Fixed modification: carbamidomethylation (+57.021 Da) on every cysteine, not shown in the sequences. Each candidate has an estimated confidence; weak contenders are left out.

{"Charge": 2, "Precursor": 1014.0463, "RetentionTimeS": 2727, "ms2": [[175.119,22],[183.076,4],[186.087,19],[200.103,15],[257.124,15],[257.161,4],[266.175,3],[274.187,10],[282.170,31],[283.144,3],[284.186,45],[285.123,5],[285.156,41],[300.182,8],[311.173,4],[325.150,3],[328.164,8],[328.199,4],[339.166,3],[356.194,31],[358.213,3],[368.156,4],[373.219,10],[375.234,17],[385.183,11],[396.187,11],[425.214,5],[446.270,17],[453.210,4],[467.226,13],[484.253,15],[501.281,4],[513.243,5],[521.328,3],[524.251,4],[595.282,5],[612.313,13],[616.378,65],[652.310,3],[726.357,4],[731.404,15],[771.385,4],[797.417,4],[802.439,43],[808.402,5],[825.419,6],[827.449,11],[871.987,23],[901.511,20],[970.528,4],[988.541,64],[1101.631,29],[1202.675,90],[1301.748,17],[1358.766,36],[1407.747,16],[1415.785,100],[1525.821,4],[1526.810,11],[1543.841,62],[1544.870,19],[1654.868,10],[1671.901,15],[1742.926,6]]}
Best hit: VGQAQQGGVTLSVADGLATVR
Estimated probability: 0.99
Theoretical neutral mass: 2026.0807 Da; Precursor mass error: -1.3 ppm; Cleavages seen: 17 of 20; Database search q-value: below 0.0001; Protein match: Metallophosphoesterase (MXAN_0267, Q1DFM5); Residues: 30-50; Taxon: Myxococcus xanthus; Stretches of unproven order: V1-Q3, G16-L17
Fragment matches: 175.12: y1, 274.19: y2, 375.23: y3, 446.27: y4, 616.38: y6, 731.40: y7, 802.44: y8, 901.51: y9, 988.54: y10, 1101.63: y11, 1202.68: y12, 1301.75: y13, 1358.77: y14, 1415.79: y15, 1543.84: y16, 1671.90: y17, 1742.93: y18, 285.16: b3, 356.19: b4, 484.25: b5, 612.31: b6, 726.36: b8, 825.42: b9, 358.21: y3-NH3, 970.53: y10-H2O, 1525.82: y16-H2O, 1526.81: y16-NH3, 1654.87: y17-NH3, 827.45: y17-H2O²⁺, 339.17: b4-NH3, 467.23: b5-NH3, 595.28: b6-NH3, 652.31: b7-NH3, 808.40: b9-NH3, 257.16: a3, 328.20: a4, 186.09: int GQ, 200.10: int QA, 257.12: int QQ, 328.16: int QAQ, 385.18: int GQAQ

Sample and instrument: The sample is from Myxococcus xanthus DK 1622. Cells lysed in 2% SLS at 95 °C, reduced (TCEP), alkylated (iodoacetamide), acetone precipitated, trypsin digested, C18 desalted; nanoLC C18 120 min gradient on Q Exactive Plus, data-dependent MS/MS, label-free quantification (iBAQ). Protein digestion was performed with trypsin.